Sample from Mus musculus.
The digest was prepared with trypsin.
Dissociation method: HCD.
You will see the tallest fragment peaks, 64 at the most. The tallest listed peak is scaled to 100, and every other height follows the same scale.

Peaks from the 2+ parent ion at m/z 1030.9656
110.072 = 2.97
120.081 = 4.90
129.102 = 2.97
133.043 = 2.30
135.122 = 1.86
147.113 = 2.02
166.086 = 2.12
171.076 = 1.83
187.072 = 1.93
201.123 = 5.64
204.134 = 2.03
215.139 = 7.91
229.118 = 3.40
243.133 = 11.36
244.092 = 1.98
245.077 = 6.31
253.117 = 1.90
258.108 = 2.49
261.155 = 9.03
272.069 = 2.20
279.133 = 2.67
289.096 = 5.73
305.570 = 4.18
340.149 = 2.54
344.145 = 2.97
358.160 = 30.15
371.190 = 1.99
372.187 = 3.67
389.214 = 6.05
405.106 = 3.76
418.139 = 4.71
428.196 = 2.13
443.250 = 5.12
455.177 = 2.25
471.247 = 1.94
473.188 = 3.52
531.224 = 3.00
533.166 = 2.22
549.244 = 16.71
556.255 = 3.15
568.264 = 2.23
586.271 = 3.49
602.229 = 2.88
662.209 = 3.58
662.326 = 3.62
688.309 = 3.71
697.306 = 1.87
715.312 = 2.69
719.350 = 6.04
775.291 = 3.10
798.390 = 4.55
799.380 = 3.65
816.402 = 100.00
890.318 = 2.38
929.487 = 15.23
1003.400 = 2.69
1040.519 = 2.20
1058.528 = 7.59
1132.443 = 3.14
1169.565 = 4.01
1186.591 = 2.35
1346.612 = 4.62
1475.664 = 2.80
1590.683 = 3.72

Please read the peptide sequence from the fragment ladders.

At charge 2+, a precursor m/z of 1030.9656 gives a neutral mass of 2059.917 Da.

y series (read from the C-terminus; start 19.018, water plus a proton):
y1 147.113: +128.095 = K
y2 204.134: +57.021 = G
y3 261.155: +57.021 = G
y4 389.214: +128.059 = Q
y5 549.244: +160.030 = C(+57.02)
y6 662.326: +113.082 = L/I
y7 719.350: +57.024 = G
y8 816.402: +97.052 = P
y9 929.487: +113.085 = L/I
y10 1058.528: +129.041 = E
y11 1186.591: +128.063 = Q
y12 1346.612: +160.021 = C(+57.02)
y13 1475.664: +129.052 = E
y14 1590.683: +115.019 = D
Last y ion to MH+: 470.24 = a gap that this step does not resolve

The b series is read from the N-terminus and starts from a proton (1.007):
b2 243.133: +242.126 = a gap consistent with E + L/I, or K + N
b3 358.160: +115.027 = D
b4 471.247: +113.087 = L/I
b5 586.271: +115.024 = D
b6 715.312: +129.041 = E
b8 1003.400: +288.088 = a gap consistent with C(+57.02) + Q
b9 1132.443: +129.043 = E

These singly charged ions give only part of the sequence: (242.126 Da)DLDEC(cam)QELPGLC(cam)QGGK. Mass does not tell L from I, so L stands for either.

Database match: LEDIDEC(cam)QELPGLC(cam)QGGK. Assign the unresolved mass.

LE accounts for the 242.126 gap (calc. 242.127).
Whole peptide: calculated 2059.919 Da, measured 2059.917.

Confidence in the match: secure, 99%
Peaks accounted for: 129.102 y1-H2O, 133.043 imm(C(cam)), 147.113 y1, 201.123 DI-CO internal, 204.134 y2, 215.139 a2, 229.118 DI internal, 243.133 b2, 245.077 ED internal, 258.108 QE internal, 261.155 y3, 289.096 C(cam)Q internal, 340.149 b3-H2O, 344.145 DID internal, 358.160 b3, 371.190 QEL internal, 372.187 y4-NH3, 389.214 y4, 405.106 DEC(cam) internal, 418.139 EC(cam)Q internal, 428.196 PGLC(cam) internal, 443.250 a4, 471.247 b4, 473.188 EDID internal, 531.224 C(cam)QEL internal, 533.166 DEC(cam)Q internal, 549.244 y5, 556.255 PGLC(cam)Q internal, 568.264 b5-H2O, 586.271 b5, 662.326 y6, 697.306 b6-H2O, 715.312 b6, 719.350 y7, 799.380 y8-NH3, 816.402 y8, 929.487 y9, 1003.400 b8, 1040.519 y10-H2O, 1058.528 y10, 1132.443 b9, 1169.565 y11-NH3, 1186.591 y11, 1346.612 y12, 1475.664 y13, 1590.683 y14